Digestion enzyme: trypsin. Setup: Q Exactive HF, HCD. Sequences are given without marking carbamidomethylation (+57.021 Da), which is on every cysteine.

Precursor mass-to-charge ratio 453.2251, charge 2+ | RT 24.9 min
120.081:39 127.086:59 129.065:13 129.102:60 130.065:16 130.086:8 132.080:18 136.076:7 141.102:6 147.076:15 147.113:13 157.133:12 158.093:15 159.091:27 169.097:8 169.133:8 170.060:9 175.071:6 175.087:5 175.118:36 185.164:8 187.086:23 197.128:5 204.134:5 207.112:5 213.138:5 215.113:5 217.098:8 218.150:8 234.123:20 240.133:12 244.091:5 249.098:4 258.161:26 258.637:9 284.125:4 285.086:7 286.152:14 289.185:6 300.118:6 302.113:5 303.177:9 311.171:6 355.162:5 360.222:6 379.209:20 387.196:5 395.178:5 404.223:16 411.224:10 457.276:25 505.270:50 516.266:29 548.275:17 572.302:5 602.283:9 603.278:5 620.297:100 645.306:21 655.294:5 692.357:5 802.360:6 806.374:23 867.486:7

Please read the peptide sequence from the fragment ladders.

Precursor neutral mass is 904.436 Da (m/z 453.2251, charge state 2+).

Reading from the C-terminal end, the y series starts at water plus a proton (19.018):
y1 175.118: +156.100 = R
y? 303.177: +128.059 = tentatively Q, or A + G, order unknown
y? 404.223: +101.046 = T
y? 505.270: +101.047 = T
y? 620.297: +115.027 = D
y? 806.374: +186.077 = W
Last y -> MH+ (whole peptide): 99.07 = V

The b-ion series, read from the N-terminus, with a start of 1.007 (one proton):
b2 286.152: +285.145 = tentatively E + R, or V + W, order unknown
b? 603.278: +317.126 = tentatively M + W, order unknown
Difference between MH+ less water and the last b ion: 284.15 = tentatively Q + R, order unknown

What the steps support is VWDTT<128.059>R; they leave the rest open.

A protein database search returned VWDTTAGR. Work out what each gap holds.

AG weighs 128.059, for the gap of 128.059.
Its calculated mass is 904.440 Da, and the precursor gives 904.436.

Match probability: 0.99
Peak labels: y1-NH3 = 158.093 | imm. W = 159.091 | y1 = 175.118 | y2-NH3 = 215.113 | a2 = 258.161 | b2 = 286.152 | y3 = 303.177 | y4-NH3 = 387.196 | y7-NH3++ = 395.178 | y4 = 404.223 | y5 = 505.270 | y6-H2O = 602.283 | b5 = 603.278 | y6 = 620.297 | y7 = 806.374